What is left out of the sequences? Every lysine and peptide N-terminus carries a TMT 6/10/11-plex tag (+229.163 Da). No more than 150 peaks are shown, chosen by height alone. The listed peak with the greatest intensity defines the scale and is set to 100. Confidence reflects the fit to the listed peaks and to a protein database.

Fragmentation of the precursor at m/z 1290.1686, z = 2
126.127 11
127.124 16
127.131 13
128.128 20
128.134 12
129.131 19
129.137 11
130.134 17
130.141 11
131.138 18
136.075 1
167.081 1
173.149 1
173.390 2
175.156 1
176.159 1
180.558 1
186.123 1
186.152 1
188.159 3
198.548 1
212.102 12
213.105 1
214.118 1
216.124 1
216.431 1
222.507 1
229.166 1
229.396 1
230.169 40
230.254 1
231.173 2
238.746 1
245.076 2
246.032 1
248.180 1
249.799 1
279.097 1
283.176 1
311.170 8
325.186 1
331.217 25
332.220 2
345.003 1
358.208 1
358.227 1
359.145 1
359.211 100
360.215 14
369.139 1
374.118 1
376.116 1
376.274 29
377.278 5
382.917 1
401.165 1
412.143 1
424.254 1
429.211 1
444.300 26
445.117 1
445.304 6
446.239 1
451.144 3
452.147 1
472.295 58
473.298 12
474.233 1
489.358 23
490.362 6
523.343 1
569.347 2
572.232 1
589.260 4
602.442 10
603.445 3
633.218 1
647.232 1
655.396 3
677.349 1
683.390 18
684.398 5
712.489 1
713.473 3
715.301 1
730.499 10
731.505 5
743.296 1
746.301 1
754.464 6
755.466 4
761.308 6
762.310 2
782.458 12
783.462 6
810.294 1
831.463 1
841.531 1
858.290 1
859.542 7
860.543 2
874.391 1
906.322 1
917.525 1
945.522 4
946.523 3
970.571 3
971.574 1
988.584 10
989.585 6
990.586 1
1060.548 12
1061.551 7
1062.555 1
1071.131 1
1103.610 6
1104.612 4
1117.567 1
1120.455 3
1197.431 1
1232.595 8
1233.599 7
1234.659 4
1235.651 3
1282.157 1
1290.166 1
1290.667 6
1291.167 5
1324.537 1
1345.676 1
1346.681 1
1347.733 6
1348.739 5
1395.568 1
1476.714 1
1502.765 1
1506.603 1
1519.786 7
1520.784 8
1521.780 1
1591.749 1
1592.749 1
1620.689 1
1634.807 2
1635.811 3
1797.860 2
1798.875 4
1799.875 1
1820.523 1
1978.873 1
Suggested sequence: EIPNVYDGDLMDEEQILK
P(correct): 0.99
Other candidates: -
Mods: only the fixed ones
Formula: C108[13C]8H185N23[15N]2O38S
Precursor mass error: -0.6 ppm
Cleavages seen: 17 of 17
Protein: Hulk, isoform F (hlk, E1JGY6)
Observed mass: 2578.323 Da
Peaks accounted for: reporter ion (126.127), reporter ion (127.124), reporter ion (127.131), reporter ion (128.128), reporter ion (128.134), reporter ion (129.131), reporter ion (129.137), reporter ion (130.134), reporter ion (130.141), reporter ion (131.138), imm. Y (136.075), int NV-CO (186.123), int PN (212.102), int PN M+1 (213.105), int NV (214.118), whole tag (230.169), whole tag M+1 (231.173), int DE (245.076), int YD (279.097), int PNV (311.170), int IPN (325.186), a_1 (331.217), a_1 M+1 (332.220), b_1 (359.211), b_1 M+1 (360.215), int DEE (374.118), int MDE (376.116), y_1 (376.274), y_1 M+1 (377.278), int DGDL (401.165), int IPNV (424.254), a_2 (444.300), a_2 M+1 (445.304), int YDGD (451.144), int YDGD M+1 (452.147), b_2 (472.295), b_2 M+1 (473.298), int PNVY (474.233), y_2 (489.358), y_2 M+1 (490.362), b_3 (569.347), int PNVYD (589.260), y_3 (602.442), y_3 M+1 (603.445), a_4 (655.396), b_4 (683.390), b_4 M+1 (684.398), y_4-H2O (712.489), y_4-NH3 (713.473), y_4 (730.499), y_4 M+1 (731.505), a_5 (754.464), a_5 M+1 (755.466), b_5 (782.458), b_5 M+1 (783.462), y_5-H2O (841.531), y_5 (859.542), y_5 M+1 (860.543), a_6 (917.525), b_6 (945.522), b_6 M+1 (946.523), y_6-H2O (970.571), y_6-H2O M+1 (971.574), y_6 (988.584), y_6 M+1 (989.585), y_6 M+2 (990.586), b_7 (1060.548), b_7 M+1 (1061.551), b_7 M+2 (1062.555), y_7 (1103.610), y_7 M+1 (1104.612), b_8 (1117.567), b_9 (1232.595), b_9 M+1 (1233.599), y_8 (1234.659), y_8 M+1 (1235.651), prec²⁺ (1290.166), b_10 (1345.676), b_10 M+1 (1346.681), y_9 (1347.733), y_9 M+1 (1348.739), b_11 (1476.714), y_11-NH3 (1502.765), y_11 (1519.786), y_11 M+1 (1520.784), y_11 M+2 (1521.780), b_12 (1591.749), b_12 M+1 (1592.749), y_12 (1634.807), y_12 M+1 (1635.811), y_13 (1797.860), y_13 M+1 (1798.875), y_13 M+2 (1799.875)

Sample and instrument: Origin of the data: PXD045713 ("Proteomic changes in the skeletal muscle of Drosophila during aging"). The sample was prepared from Drosophila melanogaster. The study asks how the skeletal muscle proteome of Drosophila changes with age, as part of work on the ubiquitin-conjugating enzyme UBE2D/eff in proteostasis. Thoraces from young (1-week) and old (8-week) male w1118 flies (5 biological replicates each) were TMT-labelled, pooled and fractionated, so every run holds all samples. Experimental condition: run type: fraction series; strain: w1118; material: thorax (skeletal muscle), male; mixed conditions: age 1 week and 8 weeks; fraction: 4. The proteins underwent trypsin digestion. These are HCD spectra acquired on Orbitrap Fusion.